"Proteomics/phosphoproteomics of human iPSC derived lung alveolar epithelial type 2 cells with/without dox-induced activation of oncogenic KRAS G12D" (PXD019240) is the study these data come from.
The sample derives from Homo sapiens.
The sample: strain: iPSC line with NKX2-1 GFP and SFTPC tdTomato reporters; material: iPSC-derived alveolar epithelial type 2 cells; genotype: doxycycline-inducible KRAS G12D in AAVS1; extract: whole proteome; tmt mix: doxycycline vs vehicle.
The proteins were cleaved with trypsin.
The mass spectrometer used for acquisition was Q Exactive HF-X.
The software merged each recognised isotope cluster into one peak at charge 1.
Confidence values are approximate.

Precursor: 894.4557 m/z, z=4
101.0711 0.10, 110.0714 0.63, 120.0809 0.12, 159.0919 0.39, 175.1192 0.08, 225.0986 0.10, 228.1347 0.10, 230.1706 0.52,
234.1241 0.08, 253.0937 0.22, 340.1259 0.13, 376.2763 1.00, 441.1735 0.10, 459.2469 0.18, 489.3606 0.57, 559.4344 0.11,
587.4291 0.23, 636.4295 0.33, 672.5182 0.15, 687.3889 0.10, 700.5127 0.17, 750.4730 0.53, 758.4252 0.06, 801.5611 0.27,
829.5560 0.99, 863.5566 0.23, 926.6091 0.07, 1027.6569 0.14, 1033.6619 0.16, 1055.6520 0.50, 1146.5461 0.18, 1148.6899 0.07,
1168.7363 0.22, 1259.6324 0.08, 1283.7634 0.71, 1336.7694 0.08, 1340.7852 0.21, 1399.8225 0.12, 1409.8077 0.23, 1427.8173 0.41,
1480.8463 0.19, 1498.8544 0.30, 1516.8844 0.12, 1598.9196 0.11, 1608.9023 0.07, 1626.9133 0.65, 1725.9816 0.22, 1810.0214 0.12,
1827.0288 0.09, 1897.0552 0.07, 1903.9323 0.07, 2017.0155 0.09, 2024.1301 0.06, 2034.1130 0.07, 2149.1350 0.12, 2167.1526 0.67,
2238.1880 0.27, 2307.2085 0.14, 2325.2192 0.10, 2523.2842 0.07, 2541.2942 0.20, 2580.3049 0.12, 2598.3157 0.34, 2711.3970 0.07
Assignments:
175.1192: y1 +R
459.2469: y3 +HF
1903.9323: y14
2017.0155: y15 +L
687.3889: b4
758.4252: b5 +A
1146.5461: b9
1259.6324: b10 +L
2598.3157: y20-NH3
110.0714: imm(H)
120.0809: imm(F)
159.0919: imm(W)
230.1706: intact tag
Top hit: [TMT6plex]-ITENASDADLWLLNSC[Carbamidomethyl]TVK[TMT6plex]NPAEDHFR
Certainty: 90%
Modifications: a TMT 6/10/11-plex tag on the N-terminus, carbamidomethylation on C16 and a TMT 6/10/11-plex tag on K19; Precursor mass error: +0.3 ppm; Explained intensity: 19%; Cleavages seen: 8 of 26; Source protein: Threonylcarbamoyladenosine tRNA methylthiotransferase (CDKAL1, Q5VV42); Taxon: Homo sapiens; Neutral mass: 3573.794 Da; Order taken from the database: I1-N4, S6-D9, W11-L12, N14-D24, H25-F26